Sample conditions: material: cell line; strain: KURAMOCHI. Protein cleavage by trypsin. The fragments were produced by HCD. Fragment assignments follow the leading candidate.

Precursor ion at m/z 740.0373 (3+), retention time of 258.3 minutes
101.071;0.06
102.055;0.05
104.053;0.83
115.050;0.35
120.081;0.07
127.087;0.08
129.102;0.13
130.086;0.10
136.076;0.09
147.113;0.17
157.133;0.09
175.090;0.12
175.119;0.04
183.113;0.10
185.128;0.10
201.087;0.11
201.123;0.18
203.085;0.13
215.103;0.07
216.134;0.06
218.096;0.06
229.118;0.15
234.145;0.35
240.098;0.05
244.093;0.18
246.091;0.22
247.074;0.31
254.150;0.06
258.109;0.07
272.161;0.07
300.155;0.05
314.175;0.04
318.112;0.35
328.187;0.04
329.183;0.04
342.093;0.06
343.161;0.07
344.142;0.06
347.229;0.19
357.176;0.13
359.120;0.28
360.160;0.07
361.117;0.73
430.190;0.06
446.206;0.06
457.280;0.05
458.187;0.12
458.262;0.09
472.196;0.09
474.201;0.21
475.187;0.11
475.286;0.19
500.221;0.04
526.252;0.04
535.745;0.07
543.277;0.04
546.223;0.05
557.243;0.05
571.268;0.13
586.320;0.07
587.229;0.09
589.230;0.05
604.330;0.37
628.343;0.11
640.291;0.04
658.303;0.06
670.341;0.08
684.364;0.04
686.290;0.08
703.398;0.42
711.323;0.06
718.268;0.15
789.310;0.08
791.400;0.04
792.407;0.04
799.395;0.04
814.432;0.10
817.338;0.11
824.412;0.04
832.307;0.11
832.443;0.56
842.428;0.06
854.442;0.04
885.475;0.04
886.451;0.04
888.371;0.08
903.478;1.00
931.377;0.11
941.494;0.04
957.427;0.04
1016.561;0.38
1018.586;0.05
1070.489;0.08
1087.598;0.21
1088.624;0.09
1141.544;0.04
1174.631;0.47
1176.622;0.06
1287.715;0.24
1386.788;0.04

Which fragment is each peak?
[(147.113, "y1"), (234.145, "y2"), (347.229, "y3"), (475.286, "y4"), (604.330, "y5"), (703.398, "y6"), (832.443, "y7"), (903.478, "y8"), (1016.561, "y9"), (1087.598, "y10"), (1174.631, "y11"), (1287.715, "y12"), (1386.788, "y13"), (115.050, "b1"), (246.091, "b2"), (361.117, "b3"), (474.201, "b4"), (589.230, "b5"), (832.307, "b7"), (931.377, "b8"), (129.102, "y1-H2O"), (130.086, "y1-NH3"), (216.134, "y2-H2O"), (457.280, "y4-H2O"), (458.262, "y4-NH3"), (586.320, "y5-H2O"), (814.432, "y7-H2O"), (885.475, "y8-H2O"), (886.451, "y8-NH3"), (218.096, "a2"), (446.206, "a4"), (157.133, "internal-AL-CO"), (183.113, "internal-LS-H2O"), (185.128, "internal-AL"), (201.087, "internal-AE"), (201.123, "internal-LS"), (215.103, "internal-DV"), (229.118, "internal-DL"), (240.098, "internal-EQ-H2O"), (244.093, "internal-DQ"), (247.074, "internal-MD"), (254.150, "internal-LSA-H2O"), (258.109, "internal-EQ"), (272.161, "internal-LSA"), (300.155, "internal-AEV"), (328.187, "internal-DVL"), (329.183, "internal-QLS"), (343.161, "internal-QDV"), (344.142, "internal-DLD"), (357.176, "internal-LDQ"), (359.120, "internal-DQD"), (360.160, "internal-MDL"), (458.187, "internal-DQDV"), (475.187, "internal-MDLD"), (101.071, "imm(Q)"), (102.055, "imm(E)"), (104.053, "imm(M)")]

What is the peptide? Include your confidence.
[+43.0058]-AMDLDQDVLSALAEVEQLSK [very high]

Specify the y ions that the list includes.
y1, y2, y3, y4, y5, y6, y7, y8, y9, y10, y11, y12 and y13.

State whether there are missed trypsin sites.
No, none.

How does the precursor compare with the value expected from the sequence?
Calc. m/z 740.0351, error +3.0 ppm.

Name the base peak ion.
The signal at m/z 903.478 corresponds to y8, namely the last 8 residues (AEVEQLSK), charge 1+.